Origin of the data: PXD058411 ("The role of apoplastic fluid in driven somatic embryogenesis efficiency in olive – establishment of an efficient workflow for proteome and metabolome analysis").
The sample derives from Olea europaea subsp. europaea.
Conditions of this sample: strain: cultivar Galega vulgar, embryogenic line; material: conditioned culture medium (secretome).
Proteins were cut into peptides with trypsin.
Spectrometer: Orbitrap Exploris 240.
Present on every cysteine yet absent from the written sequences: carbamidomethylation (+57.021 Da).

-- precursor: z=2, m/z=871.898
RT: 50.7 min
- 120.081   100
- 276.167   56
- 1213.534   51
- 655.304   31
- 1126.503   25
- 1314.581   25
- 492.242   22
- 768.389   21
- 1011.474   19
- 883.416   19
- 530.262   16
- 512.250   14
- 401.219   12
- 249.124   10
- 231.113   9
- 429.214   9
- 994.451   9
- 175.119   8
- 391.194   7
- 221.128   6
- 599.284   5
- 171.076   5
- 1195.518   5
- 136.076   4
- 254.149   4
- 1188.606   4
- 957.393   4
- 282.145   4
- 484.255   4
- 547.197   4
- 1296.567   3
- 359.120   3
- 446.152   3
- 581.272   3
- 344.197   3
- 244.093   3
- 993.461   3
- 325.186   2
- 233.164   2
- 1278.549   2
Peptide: [-17.0265]-QGLFTSDQDLYTDTR
Estimated confidence: very strong
Mods: cyclisation to pyroglutamate on the N-terminus
Molecular formula: C75H111N19O29
Monoisotopic mass: 1741.7795 Da
Intensity explained: 95%
Bonds covered: 12 of 14
Organism: Olea europaea
Order taken from the database: Q1-L3
Assigned peaks:
- 120.081   100 <immonium F>
- 276.167   56 <y(2)>
- 1213.534   51 <y(10)>
- 655.304   31 <y(5)>
- 1126.503   25 <y(9)>
- 1314.581   25 <y(11)>
- 492.242   22 <y(4)>
- 768.389   21 <y(6)>
- 1011.474   19 <y(8)>
- 883.416   19 <y(7)>
- 530.262   16 <b(5)>
- 512.250   14 <b(5)-18>
- 401.219   12 <a(4)>
- 249.124   10 <int FT>
- 231.113   9 <int FT-18>
- 429.214   9 <b(4)>
- 994.451   9 <y(8)-17>
- 175.119   8 <y(1)>
- 391.194   7 <y(3)>
- 221.128   6 <int FT-28>
- 599.284   5 <b(6)-18>
- 171.076   5 <unknown>
- 1195.518   5 <y(10)-18>
- 136.076   4 <immonium Y>
- 254.149   4 <a(3)>
- 1188.606   4 <unknown>
- 957.393   4 <b(9)-18>
- 282.145   4 <b(3)>
- 484.255   4 <unknown>
- 547.197   4 <unknown>
- 1296.567   3 <y(11)-18>
- 359.120   3 <int DQD>
- 446.152   3 <int SDQD>
- 581.272   3 <unknown>
- 344.197   3 <unknown>
- 244.093   3 <int DQ>
- 993.461   3 <y(8)-18>
- 325.186   2 <unknown>
- 233.164   2 <unknown>
- 1278.549   2 <unknown>